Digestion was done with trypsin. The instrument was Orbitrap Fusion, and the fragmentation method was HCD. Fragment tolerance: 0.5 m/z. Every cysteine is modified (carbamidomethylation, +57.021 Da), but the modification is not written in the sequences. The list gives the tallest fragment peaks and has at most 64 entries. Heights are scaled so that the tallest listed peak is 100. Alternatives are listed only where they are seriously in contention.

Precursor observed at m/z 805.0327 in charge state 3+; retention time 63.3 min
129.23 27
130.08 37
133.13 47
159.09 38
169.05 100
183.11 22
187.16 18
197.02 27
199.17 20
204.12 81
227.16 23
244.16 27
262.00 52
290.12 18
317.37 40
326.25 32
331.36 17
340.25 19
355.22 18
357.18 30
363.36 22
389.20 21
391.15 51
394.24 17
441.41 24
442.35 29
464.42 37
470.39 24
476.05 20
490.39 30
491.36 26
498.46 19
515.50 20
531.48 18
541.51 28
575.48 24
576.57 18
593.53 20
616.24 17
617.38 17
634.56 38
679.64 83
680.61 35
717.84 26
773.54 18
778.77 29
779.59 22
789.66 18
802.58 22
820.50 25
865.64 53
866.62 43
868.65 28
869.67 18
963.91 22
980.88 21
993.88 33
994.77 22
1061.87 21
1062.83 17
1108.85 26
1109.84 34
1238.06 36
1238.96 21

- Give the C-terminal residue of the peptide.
  Lysine, symbol K.

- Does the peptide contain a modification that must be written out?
  No reportable modification.

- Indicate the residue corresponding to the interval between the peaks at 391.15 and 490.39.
  The gap equals 99.24 and corresponds to valine (V), which has a residue mass of 99.07.

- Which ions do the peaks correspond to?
  y1-H2O at 129.23, imm. W at 159.09, y2 at 204.12, b2-H2O at 244.16, b2 at 262.00, y3 at 317.37, a3 at 363.36, b3 at 391.15, y4 at 464.42, b4 at 490.39, y5-NH3 at 575.48, b6 at 634.56, y6 at 679.64, y6 13C at 680.61, y14²⁺ at 717.84, y7 at 778.77, b7-H2O at 802.58, b7 at 820.50, y8 at 865.64, y10 at 993.88, y10 13C at 994.77, y11 at 1108.85

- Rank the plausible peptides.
  1. TCEVSGWCPVEDGASVSQFLGK 99%

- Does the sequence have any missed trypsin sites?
  None.

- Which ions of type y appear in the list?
  y2, y3, y4, y6, y7, y8, y10, y11 and y14.